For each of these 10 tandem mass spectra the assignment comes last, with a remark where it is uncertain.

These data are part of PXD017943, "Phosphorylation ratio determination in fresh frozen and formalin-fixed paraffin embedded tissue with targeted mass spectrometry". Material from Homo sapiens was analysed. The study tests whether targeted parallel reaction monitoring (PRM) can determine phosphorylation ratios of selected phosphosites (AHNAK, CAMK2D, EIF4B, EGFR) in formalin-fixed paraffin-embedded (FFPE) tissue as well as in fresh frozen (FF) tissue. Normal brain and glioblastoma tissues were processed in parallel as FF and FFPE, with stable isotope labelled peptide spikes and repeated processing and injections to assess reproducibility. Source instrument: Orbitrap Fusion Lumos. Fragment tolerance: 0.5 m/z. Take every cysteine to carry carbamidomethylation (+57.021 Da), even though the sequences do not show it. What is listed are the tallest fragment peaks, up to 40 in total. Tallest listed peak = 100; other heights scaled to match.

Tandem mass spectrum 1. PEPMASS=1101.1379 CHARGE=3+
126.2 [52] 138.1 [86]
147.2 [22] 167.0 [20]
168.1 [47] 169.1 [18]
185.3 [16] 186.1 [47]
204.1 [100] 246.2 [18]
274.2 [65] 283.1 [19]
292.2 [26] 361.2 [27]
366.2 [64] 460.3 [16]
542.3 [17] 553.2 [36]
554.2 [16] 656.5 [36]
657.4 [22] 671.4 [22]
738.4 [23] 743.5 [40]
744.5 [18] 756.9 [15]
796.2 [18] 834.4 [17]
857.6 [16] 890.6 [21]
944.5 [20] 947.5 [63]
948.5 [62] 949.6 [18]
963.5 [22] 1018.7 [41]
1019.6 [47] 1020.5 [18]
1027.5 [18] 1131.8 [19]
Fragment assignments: nothing assigned
Putative IDs: not identified

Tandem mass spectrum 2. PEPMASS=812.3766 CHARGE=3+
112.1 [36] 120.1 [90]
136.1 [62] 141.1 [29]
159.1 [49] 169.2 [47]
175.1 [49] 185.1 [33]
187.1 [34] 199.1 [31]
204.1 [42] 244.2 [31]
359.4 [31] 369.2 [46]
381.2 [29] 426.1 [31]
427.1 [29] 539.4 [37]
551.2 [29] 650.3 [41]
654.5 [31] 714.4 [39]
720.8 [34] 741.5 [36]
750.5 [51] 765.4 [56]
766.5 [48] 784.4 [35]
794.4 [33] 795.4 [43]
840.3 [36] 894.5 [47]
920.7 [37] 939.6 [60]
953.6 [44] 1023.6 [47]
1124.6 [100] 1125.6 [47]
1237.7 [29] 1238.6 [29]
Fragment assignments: 175.1 y1 +R, 359.4 y3 +AL, 650.3 y5 +YQ, 765.4 y6 +D, 894.5 y7 +E, 1023.6 y8 +E, 1124.6 y9 +T, 1237.7 y10 +I, 187.1 b2 +SV, 169.2 b2-H2O, 953.6 b9-H3PO4, 551.2 b10-H3PO4^2+, 159.1 a2, 120.1 imm. F, 136.1 imm. Y, 1125.6 y9 13C, 1238.6 y10 13C
Putative IDs:
  SVNES[+79.9663]LNNLFITEEDYQALR (55%)
  S[+79.9663]VNESLNNLFITEEDYQALR (45%)
Localization is not certain.

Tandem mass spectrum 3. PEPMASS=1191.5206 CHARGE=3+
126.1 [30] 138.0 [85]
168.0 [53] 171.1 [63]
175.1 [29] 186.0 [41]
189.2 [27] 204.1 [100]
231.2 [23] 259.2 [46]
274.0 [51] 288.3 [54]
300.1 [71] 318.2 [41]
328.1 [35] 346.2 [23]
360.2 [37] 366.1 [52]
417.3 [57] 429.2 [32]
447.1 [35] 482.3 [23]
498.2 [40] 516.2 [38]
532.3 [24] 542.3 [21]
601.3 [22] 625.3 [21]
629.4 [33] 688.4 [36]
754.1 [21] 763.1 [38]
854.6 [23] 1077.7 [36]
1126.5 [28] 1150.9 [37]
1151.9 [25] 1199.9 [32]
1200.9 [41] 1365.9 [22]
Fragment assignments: nothing assigned
Putative IDs: unassigned

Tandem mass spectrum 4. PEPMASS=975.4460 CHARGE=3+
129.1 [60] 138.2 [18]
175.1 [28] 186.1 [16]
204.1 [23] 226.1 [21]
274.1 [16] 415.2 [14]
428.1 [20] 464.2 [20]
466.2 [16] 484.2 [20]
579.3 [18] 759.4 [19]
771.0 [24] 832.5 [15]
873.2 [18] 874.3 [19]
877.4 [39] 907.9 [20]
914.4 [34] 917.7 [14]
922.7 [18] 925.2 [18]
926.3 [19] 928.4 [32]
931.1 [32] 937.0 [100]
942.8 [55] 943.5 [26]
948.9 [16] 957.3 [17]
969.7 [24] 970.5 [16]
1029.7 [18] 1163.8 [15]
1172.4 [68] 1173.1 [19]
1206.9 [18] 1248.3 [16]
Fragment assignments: nothing assigned
Putative IDs: unknown

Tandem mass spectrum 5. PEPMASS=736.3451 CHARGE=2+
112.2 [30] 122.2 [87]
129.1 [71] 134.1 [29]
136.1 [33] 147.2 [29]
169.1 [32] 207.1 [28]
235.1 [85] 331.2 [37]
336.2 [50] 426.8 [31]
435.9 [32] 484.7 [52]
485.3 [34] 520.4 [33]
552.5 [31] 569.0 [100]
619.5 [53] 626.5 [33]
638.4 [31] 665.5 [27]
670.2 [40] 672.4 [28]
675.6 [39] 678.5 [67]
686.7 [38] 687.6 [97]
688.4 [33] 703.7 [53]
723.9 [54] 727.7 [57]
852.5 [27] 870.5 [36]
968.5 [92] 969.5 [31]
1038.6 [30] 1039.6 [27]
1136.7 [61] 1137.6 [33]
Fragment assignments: 147.2 y1 +K, 331.2 y3 +PS, 968.5 y9, 484.7 y9^2+, 520.4 y10^2+ +A, 1136.7 y11 +P, 569.0 y11^2+, 619.5 y12^2+ +T, 235.1 b2 +YA, 336.2 b3 +T, 129.1 y1-H2O, 870.5 y9-H3PO4, 1038.6 y11-H3PO4, 207.1 a2, 687.6 prec-H3PO4^2+, 727.7 prec-H2O^2+, 969.5 y9 13C, 1137.6 y11 13C
Putative IDs:
  YATPAPSAKSS[+79.9663]PSK (75%)
  YATPAPSAKS[+79.9663]SPSK (20%)
Localization is not certain.

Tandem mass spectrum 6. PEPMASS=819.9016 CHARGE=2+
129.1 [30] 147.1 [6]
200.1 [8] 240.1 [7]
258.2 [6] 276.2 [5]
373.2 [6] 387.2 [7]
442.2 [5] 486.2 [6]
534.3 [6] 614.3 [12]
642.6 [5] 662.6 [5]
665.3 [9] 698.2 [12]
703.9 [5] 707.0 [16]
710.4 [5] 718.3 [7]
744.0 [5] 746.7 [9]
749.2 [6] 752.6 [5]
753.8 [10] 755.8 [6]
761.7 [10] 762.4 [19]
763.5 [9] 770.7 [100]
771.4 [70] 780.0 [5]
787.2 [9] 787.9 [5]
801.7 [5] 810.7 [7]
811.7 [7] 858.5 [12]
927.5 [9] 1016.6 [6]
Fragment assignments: 147.1 y1 +K, 373.2 y3 +LL, 486.2 y4 +I, 755.8 y12^2+, 258.2 b2 +KE, 387.2 b3 +E, 129.1 y1-H2O, 642.6 y11-H3PO4^2+, 707.0 y12-H3PO4^2+, 240.1 b2-H2O, 698.2 b12-H3PO4^2+, 770.7 prec-H3PO4^2+
Putative IDs:
  KEEMSS[+79.9663]MIHILLK (55%)
  KEEMS[+79.9663]SMIHILLK (45%)
Localization is not certain.

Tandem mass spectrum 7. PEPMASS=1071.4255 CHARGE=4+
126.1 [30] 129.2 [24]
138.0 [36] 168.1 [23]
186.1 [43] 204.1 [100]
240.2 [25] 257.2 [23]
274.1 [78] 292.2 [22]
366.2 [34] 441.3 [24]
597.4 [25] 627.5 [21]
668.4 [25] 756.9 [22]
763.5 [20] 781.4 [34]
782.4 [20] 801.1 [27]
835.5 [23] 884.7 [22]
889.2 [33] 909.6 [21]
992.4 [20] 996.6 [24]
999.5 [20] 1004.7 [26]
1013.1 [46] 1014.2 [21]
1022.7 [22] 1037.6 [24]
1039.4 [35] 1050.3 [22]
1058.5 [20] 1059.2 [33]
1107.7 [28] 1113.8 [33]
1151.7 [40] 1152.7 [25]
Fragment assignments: nothing assigned
Putative IDs: unknown

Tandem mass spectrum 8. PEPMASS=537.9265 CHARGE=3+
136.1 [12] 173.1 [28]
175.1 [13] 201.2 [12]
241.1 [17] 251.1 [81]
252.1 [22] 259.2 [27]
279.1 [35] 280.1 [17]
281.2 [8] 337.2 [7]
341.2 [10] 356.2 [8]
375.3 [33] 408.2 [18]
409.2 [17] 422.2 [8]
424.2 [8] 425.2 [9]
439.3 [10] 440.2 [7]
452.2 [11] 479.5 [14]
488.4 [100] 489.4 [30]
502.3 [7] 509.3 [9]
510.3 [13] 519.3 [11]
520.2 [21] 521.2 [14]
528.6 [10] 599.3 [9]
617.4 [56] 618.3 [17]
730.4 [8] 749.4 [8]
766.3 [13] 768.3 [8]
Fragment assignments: 175.1 y1 +R, 375.3 y3 +SL, 488.4 y4 +L, 617.4 y5 +E, 730.4 y6 +L, 201.2 b2 +SL, 768.3 b7, 173.1 a2, 489.4 y4 13C, 618.3 y5 13C
Putative IDs:
  SLSS[+79.9663]PTDNLELSLR (65%)
  SLS[+79.9663]SPTDNLELSLR (20%)
  SLSSPT[+79.9663]DNLELSLR (10%)
Localization is not certain.

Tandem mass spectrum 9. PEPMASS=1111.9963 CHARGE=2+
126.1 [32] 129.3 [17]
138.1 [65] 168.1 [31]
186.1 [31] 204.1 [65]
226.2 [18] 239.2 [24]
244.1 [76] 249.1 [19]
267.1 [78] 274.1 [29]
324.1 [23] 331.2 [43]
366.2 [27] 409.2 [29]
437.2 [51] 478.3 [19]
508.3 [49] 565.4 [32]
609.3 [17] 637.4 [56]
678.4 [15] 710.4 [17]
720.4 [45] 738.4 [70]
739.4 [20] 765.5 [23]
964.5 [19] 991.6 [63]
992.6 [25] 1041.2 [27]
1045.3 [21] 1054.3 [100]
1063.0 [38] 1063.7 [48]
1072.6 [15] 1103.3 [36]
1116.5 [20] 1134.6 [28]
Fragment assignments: 244.1 y2 +PK, 331.2 y3 +S, 478.3 y4 +F, 565.4 y5 +S, 678.4 y6 +L, 765.5 y7 +S, 991.6 y9 +PE, 267.1 b2 +HE, 324.1 b3 +G, 437.2 b4 +L, 508.3 b5 +A, 637.4 b6 +E, 738.4 b7 +T, 964.5 b9 +PE, 226.2 y2-H2O, 249.1 b2-H2O, 720.4 b7-H2O, 1134.6 b11-H3PO4, 239.2 a2, 409.2 a4, 609.3 a6, 710.4 a7, 1063.0 prec-H3PO4^2+, 1103.3 prec-H2O^2+, 739.4 b7 13C, 992.6 y9 13C
Putative IDs:
  HEGLAETPETS[+79.9663]PESLSFSPK (85%)
  HEGLAETPET[+79.9663]SPESLSFSPK (10%)
Localization is not certain.

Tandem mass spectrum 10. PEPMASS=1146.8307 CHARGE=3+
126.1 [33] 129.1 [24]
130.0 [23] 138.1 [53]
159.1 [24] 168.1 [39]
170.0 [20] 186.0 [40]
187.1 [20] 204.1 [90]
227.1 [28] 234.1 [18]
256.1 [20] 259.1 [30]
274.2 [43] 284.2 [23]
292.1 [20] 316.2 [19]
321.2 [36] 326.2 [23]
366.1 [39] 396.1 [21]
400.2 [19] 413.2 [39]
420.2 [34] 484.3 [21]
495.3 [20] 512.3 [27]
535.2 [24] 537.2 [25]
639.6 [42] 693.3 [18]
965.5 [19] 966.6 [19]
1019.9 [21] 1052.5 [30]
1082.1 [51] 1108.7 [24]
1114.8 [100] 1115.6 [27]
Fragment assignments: nothing assigned
Putative IDs: not identified